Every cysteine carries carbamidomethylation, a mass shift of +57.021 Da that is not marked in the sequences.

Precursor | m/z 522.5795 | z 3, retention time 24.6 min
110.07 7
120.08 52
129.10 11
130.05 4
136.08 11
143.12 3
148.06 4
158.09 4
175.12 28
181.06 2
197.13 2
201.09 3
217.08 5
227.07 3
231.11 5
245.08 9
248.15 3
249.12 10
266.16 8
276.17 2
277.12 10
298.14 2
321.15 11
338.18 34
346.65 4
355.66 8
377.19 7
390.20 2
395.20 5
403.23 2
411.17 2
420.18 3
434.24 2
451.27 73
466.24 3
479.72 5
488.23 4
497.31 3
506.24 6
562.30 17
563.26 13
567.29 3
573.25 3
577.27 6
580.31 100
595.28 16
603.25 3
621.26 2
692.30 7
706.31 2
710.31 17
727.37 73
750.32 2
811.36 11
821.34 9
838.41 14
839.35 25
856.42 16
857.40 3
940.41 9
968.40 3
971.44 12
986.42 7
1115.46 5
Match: HKEAEDEFEIYR [firm, 99%]
Modified residues: none | Molecular formula: C69H100N18O24 | Mass error: +0.6 ppm | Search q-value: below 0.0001 | Protein: NB-ARC domain-containing protein (SMACR_07009, A0A8S8ZT24) | Position in protein: 826-837 | Measured neutral mass: 1564.717 Da | Residues the ladder does not order: H1-K2
Peak labels:
120.08,imm F
136.08,imm Y
158.09,y1-NH3
175.12,y1
201.09,internal-EA
217.08,internal-ED-CO
227.07,internal-ED-H2O
245.08,internal-ED
248.15,b2-H2O
249.12,internal-EF-CO
266.16,b2
277.12,internal-EF
298.14,b5++
321.15,y2-NH3
338.18,y2
346.65,b6-H2O++
355.66,b6++
377.19,b3-H2O
390.20,internal-FEI
395.20,b3
411.17,b7-H2O++
420.18,b7++
434.24,y3-NH3
451.27,y3
466.24,b4
562.30,y4-H2O
567.29,a5
577.27,b5-H2O
580.31,y4
595.28,b5
692.30,b6-H2O
710.31,b6
727.37,y5
811.36,a7
821.34,b7-H2O
838.41,y6-H2O
839.35,b7
856.42,y6
971.44,y7
986.42,b8
1115.46,b9

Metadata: The sample was sourced from Sordaria macrospora. The sample: strain: R19027 (wild type); genotype: wild type; genome: PRJNA391581; material: mycelium; time: 7 days; medium: BMM liquid medium; method: trypsin digestion, pH 8. For digestion, trypsin was used.